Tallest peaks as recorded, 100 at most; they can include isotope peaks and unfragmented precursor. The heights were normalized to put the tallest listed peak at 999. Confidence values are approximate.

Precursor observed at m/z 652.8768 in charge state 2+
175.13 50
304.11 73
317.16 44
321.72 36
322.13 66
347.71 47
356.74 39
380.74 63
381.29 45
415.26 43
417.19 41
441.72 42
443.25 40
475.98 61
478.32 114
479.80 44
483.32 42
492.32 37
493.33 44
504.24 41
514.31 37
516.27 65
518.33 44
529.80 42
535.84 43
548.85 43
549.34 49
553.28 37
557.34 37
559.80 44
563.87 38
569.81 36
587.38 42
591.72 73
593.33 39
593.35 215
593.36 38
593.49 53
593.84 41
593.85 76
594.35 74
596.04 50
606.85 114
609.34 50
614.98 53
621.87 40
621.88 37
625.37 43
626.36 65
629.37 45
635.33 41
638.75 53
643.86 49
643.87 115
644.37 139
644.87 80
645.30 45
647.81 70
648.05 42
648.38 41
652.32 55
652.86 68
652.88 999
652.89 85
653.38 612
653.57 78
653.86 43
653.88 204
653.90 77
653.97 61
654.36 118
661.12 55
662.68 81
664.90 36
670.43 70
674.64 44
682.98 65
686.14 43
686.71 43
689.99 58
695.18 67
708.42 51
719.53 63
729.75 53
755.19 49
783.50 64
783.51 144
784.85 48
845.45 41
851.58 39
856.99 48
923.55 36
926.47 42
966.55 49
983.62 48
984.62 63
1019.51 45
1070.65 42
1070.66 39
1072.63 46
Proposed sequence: KVKNSLLSLSDT
Posterior probability: 0.99
Chemical formula: C56H101N15O20; Mass error: +3.3 ppm; Bond coverage: 6 of 11; Neutral mass: 1303.739 Da; Order taken from the database: K1-S5, S8-L9
Assigned peaks:
p++: 652.88
p++ isotope: 653.38
b11++: 593.35
p++ 2nd isotope: 653.88
b7: 783.51
p-NH3++: 644.37
p-H2O++: 643.87
p-NH3++ isotope: 644.87
y3-H2O: 304.11
b6: 670.43
y3: 322.13
b9: 983.62
b10++: 535.84
b9-H2O++: 483.32
y5-H2O: 504.24
y6: 635.33
b10: 1070.66
b9++: 492.32
b5: 557.34

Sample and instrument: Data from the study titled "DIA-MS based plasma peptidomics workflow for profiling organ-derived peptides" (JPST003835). In terms of species, the sample is from Mus musculus. Sample conditions: material: liver; extract: endogenous peptide extract. Take into account that no protease digestion was applied to these peptides. Spectrometer: timsTOF HT.